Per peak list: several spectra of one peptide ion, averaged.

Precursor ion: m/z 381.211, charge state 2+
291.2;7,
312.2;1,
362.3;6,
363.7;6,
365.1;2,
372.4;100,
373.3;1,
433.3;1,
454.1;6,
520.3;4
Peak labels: 291.2: y3 | 362.3: y4 | 520.3: y6 | 372.4: precursor-H2O²⁺
Top hit: QLSAAGSK [99%]
Mods: none
Bonds covered: 3 of 7
Residues whose order the peaks leave open: Q1-L2, S3-A4, G6-K8

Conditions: The material is from Gallus gallus. The technique used to fragment the peptides was CID. Fragment m/z values are accurate only to about 0.5.